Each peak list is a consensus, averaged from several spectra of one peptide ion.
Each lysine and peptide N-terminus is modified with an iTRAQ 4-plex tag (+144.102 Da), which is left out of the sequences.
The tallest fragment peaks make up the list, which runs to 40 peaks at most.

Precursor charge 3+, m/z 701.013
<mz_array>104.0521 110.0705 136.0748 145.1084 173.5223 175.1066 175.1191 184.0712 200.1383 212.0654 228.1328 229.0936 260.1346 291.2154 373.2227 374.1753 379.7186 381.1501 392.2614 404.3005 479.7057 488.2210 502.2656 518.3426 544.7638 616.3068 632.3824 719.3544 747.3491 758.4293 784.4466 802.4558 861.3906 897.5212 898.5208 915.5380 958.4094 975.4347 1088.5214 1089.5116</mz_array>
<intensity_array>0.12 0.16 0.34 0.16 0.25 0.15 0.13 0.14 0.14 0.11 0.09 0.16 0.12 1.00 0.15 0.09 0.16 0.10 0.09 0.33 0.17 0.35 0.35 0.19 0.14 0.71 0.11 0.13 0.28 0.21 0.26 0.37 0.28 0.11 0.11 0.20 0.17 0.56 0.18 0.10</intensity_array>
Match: DLENMNNIITS(+79.97)NNIK
Posterior probability: 80%
Also possible: DLENMNNIIT(+79.97)SNNIK - 20%
The peaks do not settle the modification site.
Peak annotations under the best match: immonium M at 104.0521 | tag ion at 145.1084 | internal NI-CO at 200.1383 | internal NI at 228.1328 | internal NN at 229.0936 | b1 at 260.1346 | y1 at 291.2154 | b2 at 373.2227 | y2 at 404.3005 | internal LENM at 488.2210 | b3 at 502.2656 | y3 at 518.3426 | b4 at 616.3068 | y4 at 632.3824 | a5 at 719.3544 | b5 at 747.3491 | y6-H3PO4 at 802.4558 | b6 at 861.3906 | y7-H3PO4 at 915.5380 | b7-NH3 at 958.4094 | b7 at 975.4347 | b8 at 1088.5214 | b8 13C at 1089.5116

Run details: The sample derives from Plasmodium falciparum. Precursors were fragmented using HCD.